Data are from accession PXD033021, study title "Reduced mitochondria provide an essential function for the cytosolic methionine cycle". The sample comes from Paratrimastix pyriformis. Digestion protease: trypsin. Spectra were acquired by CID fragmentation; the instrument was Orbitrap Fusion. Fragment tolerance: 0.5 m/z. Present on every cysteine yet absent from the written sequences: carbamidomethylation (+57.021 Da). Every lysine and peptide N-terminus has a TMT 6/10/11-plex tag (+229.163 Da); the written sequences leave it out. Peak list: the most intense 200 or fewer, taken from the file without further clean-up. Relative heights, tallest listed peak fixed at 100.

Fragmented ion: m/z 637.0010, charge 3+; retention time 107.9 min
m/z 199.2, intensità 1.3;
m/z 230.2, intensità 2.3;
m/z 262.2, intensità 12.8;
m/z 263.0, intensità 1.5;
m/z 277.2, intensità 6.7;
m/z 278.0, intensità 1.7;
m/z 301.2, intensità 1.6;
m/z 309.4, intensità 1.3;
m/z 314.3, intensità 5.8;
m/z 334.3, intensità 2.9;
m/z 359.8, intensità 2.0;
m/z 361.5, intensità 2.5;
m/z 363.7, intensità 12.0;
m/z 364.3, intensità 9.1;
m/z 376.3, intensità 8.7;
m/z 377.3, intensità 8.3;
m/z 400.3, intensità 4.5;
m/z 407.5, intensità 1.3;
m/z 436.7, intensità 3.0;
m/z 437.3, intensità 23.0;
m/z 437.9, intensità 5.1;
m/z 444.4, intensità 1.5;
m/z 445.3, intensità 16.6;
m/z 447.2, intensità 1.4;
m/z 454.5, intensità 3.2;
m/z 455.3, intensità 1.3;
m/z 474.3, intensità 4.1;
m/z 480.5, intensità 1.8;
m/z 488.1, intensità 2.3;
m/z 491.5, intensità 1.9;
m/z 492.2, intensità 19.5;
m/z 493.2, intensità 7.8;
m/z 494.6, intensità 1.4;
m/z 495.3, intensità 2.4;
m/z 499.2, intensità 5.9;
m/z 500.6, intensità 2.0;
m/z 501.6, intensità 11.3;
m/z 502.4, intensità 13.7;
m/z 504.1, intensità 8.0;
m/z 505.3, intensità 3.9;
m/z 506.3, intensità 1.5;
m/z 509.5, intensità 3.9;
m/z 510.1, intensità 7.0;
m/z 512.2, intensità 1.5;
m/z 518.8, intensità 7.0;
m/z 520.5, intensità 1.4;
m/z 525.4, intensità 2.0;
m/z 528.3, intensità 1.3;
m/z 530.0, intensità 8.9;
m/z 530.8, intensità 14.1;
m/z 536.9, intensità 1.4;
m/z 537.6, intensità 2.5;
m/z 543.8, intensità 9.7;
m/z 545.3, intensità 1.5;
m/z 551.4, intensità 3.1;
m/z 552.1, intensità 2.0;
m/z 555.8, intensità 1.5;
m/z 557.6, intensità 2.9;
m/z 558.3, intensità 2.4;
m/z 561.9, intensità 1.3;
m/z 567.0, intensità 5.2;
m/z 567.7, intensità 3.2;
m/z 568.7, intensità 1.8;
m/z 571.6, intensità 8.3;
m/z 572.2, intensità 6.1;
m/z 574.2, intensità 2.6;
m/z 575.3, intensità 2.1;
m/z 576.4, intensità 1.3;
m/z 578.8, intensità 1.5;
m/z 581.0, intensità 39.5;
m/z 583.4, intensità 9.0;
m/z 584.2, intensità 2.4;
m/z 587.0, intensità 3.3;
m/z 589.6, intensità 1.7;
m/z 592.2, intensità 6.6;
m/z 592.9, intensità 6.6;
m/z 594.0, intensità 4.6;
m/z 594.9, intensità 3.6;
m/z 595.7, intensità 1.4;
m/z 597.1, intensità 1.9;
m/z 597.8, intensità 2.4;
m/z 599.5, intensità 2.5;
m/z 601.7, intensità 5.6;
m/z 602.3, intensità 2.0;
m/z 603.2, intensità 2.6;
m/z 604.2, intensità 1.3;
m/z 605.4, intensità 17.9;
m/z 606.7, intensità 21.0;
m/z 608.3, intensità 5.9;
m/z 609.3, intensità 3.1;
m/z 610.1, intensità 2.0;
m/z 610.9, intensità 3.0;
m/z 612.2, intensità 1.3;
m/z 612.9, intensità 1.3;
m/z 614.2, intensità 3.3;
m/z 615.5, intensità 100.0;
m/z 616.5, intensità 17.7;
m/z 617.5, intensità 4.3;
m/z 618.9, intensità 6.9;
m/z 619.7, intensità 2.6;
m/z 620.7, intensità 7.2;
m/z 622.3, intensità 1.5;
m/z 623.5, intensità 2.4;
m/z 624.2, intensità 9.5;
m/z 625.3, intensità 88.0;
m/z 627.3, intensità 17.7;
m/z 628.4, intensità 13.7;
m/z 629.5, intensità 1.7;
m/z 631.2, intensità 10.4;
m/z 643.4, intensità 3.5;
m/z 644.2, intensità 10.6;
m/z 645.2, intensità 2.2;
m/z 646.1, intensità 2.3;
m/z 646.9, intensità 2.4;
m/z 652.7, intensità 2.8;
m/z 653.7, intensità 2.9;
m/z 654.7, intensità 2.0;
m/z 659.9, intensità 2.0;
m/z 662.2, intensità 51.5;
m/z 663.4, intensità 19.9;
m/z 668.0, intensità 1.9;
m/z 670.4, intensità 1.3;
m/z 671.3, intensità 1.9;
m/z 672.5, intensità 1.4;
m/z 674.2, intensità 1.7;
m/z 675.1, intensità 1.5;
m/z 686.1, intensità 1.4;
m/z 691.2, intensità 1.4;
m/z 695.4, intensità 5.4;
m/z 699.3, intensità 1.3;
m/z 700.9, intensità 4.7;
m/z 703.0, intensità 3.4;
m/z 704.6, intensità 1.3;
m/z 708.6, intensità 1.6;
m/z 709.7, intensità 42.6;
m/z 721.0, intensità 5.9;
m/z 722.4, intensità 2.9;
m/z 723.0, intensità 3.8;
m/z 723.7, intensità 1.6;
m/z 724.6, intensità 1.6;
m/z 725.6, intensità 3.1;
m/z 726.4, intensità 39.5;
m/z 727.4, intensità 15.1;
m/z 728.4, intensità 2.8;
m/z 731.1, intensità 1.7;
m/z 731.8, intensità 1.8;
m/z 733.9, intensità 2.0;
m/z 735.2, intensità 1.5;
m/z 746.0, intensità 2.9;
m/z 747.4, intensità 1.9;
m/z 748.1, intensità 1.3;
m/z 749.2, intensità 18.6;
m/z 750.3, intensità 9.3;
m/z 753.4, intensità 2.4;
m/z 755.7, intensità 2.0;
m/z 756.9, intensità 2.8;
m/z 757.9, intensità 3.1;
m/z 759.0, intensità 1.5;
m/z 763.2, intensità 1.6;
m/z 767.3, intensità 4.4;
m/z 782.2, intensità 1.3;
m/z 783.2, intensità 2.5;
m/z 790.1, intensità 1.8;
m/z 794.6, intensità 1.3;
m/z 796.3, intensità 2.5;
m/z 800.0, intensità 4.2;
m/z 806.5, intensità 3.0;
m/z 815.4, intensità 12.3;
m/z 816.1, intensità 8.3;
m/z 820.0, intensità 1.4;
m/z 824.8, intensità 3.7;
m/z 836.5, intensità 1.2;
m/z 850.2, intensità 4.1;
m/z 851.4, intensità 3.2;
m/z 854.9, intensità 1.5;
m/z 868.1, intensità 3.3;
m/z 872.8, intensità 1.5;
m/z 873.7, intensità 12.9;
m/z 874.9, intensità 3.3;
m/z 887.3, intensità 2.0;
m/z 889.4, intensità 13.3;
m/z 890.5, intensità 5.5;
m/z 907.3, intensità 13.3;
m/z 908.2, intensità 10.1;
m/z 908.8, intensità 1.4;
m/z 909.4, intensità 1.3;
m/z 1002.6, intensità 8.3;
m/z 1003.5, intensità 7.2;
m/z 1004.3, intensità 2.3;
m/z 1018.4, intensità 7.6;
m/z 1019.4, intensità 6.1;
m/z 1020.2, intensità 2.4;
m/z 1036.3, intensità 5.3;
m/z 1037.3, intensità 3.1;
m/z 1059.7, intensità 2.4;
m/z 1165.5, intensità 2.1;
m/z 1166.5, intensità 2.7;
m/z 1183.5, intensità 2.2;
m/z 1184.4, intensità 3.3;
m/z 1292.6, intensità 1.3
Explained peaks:
mz,ion
615.5,b10-H2O²⁺
662.2,y6
709.7,b12²⁺
726.4,b5
581.0,b9²⁺
492.2,y4
749.2,y7
605.4,y5
627.3,b4
445.3,y9-H2O²⁺
727.4,b5 isotope
530.8,b8²⁺
907.3,y9
873.7,b6
262.2,y2
815.4,b14-H2O²⁺
644.2,y6-H2O or b11-H2O²⁺
631.2,parent-H2O³⁺
624.2,b10²⁺
750.3,y7 isotope
583.4,y11-H2O²⁺
1002.6,b7
493.2,y4 isotope
499.2,b3
400.3,b2
850.2,y8
1183.5,y11
Leading candidate: AVVQVFEGTSGIDN(deam)SR (fairly high)
Molecular formula: C79[13C]4H134N21[15N]O29
Calculated monoisotopic mass: 1907.9792 Da
Mass error: +1.1 ppm
Matched intensity: 42%
Bond coverage: 12 of 15
Organism: Paratrimastix pyriformis
Observed mass: 1907.981 Da
Residues whose order the peaks leave open: A1-V2, D13-N14, S15-R16